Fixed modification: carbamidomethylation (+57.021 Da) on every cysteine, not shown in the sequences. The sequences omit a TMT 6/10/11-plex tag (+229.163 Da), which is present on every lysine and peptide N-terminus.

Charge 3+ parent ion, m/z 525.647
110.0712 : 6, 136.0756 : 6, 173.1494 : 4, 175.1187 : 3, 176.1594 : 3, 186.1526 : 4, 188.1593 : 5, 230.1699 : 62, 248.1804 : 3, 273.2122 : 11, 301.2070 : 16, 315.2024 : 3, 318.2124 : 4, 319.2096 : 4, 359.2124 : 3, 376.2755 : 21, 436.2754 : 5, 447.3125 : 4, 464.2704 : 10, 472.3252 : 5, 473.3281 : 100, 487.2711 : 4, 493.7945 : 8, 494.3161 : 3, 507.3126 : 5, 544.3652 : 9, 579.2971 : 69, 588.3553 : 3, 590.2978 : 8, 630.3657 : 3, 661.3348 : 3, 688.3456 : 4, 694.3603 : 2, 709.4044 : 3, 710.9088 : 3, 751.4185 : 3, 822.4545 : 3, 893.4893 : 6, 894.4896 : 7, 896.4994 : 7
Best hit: GTSN(deam)ATRIPAK (0.80)
Peak labels: intact tag at 230.17, y1 at 376.28, y2 at 447.31, y3 at 544.37, b4 at 590.30, b5 at 661.33

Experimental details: The sample originates from Mus musculus. The study asks how loss of the kinases NDR1 and NDR2 in neurons affects brain proteostasis, endocytosis and autophagy. Hippocampi from five neuron-specific Ndr1/2 double knockout mice and five control littermates at postnatal day 20 were TMT 10-plex labelled and analysed for total proteome and phosphoproteome. Only two runs are deposited: one high-pH fraction of the total proteome acquired with two fragmentation methods. Recorded for this sample: strain: C57BL/6J background; material: hippocampus; time: postnatal day 20; extract: total proteome (phospho-enrichment flow-through), high-pH reversed-phase fraction; tmt mix: 5 control and 5 Ndr1/2 double knockout hippocampi; fraction: high-pH fraction 4. Protease for the digest: trypsin. Mass spectrometer Orbitrap Eclipse, fragmentation HCD.